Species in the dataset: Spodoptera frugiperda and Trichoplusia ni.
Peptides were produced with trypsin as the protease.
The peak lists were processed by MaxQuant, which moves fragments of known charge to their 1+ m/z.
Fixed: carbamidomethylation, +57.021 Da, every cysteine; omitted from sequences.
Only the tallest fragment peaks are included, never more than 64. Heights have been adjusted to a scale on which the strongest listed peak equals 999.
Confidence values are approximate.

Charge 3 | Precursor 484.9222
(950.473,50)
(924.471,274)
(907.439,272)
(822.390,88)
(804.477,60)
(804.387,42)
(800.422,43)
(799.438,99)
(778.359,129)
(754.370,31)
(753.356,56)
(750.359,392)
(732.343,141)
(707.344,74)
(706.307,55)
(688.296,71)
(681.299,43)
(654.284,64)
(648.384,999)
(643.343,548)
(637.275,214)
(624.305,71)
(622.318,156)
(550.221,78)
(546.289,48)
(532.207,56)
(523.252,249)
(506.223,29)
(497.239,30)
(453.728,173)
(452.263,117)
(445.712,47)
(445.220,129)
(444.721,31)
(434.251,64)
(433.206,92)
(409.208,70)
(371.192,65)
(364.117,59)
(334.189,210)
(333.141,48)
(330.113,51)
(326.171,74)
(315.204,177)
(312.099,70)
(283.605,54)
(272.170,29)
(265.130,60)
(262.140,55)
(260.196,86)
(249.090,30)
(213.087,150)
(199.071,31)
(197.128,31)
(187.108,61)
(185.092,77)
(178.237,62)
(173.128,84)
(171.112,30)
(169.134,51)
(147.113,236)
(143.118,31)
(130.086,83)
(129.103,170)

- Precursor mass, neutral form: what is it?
  Applying (m/z − 1.00728) × 3 yields 1451.745 Da.

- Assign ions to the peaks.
  147.113 -> y1; 315.204 -> y3; 452.263 -> y4; 648.384 -> y6; 804.477 -> y8; 249.090 -> b2; 364.117 -> b3; 550.221 -> b5; 706.307 -> b7; 129.103 -> y1-18; 130.086 -> y1-17; 434.251 -> y4-18; 185.092 -> b2-64; 532.207 -> b5-18; 688.296 -> b7-18; 334.189 -> internal-PVH

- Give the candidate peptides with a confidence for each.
  TM(+15.99)DVSVGVPVHPAK
Conf.: 0.99
Other possibilities: none in contention

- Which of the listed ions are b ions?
  b2, b3, b5 and b7.

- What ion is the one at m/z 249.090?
  Assignment for m/z 249.090: b2, i.e. the first 2 residues (TM), charge 1+.